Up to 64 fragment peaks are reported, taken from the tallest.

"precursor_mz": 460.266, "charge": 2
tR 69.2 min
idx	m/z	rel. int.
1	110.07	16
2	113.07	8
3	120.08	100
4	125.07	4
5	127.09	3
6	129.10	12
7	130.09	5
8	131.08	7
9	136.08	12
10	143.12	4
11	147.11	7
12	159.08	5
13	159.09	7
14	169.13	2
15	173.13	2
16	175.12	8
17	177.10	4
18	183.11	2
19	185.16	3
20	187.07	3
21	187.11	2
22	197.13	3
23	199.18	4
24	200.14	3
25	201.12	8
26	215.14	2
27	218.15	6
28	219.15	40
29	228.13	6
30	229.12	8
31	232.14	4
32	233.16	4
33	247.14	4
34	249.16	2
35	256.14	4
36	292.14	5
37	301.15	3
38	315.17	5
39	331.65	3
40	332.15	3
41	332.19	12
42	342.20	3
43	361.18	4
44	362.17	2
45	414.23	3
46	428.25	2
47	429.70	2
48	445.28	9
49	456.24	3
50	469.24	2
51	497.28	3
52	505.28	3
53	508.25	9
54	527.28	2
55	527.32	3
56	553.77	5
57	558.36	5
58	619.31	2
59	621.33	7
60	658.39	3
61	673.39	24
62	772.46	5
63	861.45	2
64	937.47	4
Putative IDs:
* FVDIINAK, 99%
PTMs: none
Formula: C43H70N10O12
Share of listed intensity explained: 59%
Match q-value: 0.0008
Source protein: Triosephosphate isomerase (TPI1, Q5E956)
Cleavage: one end was not made by the enzyme
Stretches of unproven order: none
Assignments: 120.08: imm F, 219.15: a2, 673.39: y6, 332.19: y3, 129.10: y1-H2O, 445.28: y4, 201.12: y2-NH3, 229.12: int DI, 147.11: y1, 218.15: y2, 228.13: int IN, 772.46: y7, 315.17: y3-NH3, 130.09: y1-NH3, 558.36: y5, 247.14: b2, 200.14: y2-H2O, 342.20: int DII, 456.24: int DIIN, 362.17: b3, 428.25: y4-NH3

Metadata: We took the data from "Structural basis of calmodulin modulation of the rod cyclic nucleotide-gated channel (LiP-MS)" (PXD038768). The sample under study is from Bos taurus. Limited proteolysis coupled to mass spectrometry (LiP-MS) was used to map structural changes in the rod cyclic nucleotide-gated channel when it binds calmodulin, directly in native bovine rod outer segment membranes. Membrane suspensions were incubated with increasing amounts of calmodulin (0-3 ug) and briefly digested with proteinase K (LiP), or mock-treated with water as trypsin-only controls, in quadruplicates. Enzymatic digestion was performed using trypsin. Fragmentation was carried out by HCD, with Orbitrap Exploris 480 as the instrument.